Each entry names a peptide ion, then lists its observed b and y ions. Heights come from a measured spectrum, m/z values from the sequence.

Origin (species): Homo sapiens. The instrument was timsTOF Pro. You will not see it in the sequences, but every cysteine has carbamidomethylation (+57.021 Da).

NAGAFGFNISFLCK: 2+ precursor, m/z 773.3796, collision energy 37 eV
243.109	62	b3
307.143	89	y2
314.146	12	b4
420.228	63	y3
461.214	52	b5
518.236	58	b6
567.296	100	y4
654.328	81	y5
665.304	50	b7
767.412	33	y6
779.347	41	b8
881.455	58	y7
892.431	34	b9
979.463	12	b10
1028.523	23	y8
1085.545	67	y9
1232.613	12	y10
1303.650	43	y11
1360.672	63	y12

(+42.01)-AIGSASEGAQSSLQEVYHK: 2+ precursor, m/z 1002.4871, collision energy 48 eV
227.139	70	b2
284.160	58	b3
284.172	69	y2
371.193	44	b4
442.230	100	b5
447.235	40	y3
529.262	67	b6
546.303	67	y4
658.304	37	b7
675.346	86	y5
715.326	52	b8
786.363	57	b9
803.405	36	y6
914.421	42	b10
916.489	48	y7
1001.453	38	b11
1003.521	9	y8
1088.485	21	b12
1090.553	63	y9
1201.570	9	b13
1218.611	65	y10
1289.648	10	y11
1346.670	41	y12
1557.739	10	b16
1562.745	22	y14

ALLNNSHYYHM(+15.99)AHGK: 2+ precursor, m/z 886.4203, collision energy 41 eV
185.128	100	b2
298.213	76	b3
341.193	81	y3
412.230	32	y4
412.255	71	b4
526.298	31	b5
559.266	72	y5
613.330	46	b6
696.325	63	y6
750.389	86	b7
859.388	55	y7
913.453	55	b8
1022.451	26	y8
1076.516	53	b9
1360.610	13	b11
1431.647	31	b12

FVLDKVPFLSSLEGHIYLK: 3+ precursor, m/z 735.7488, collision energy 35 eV
247.144	41	b2
260.197	63	y2
302.179	62	b5²⁺
360.228	40	b3
365.716	76	y6²⁺
423.260	76	y3
430.237	9	y7²⁺
475.255	24	b4
530.295	100	y9²⁺
530.315	55	b9²⁺
536.344	49	y4
573.811	74	y10²⁺
573.832	50	b10²⁺
603.350	19	b5
630.353	60	y11²⁺
673.403	50	y5
702.419	97	b6
730.425	98	y6
738.411	59	b13²⁺
752.414	53	y13²⁺
799.471	24	b7
801.948	32	y14²⁺
835.451	46	b15²⁺
859.467	49	y7
865.996	45	y15²⁺
891.993	66	b16²⁺
923.509	54	y16²⁺
946.540	39	b8
972.551	41	y8
973.525	40	b17²⁺
980.051	67	y17²⁺
1030.067	47	b18²⁺
1059.583	32	y9
1059.624	95	b9
1146.615	85	y10
1146.656	28	b10
1259.699	29	y11
1503.821	21	y13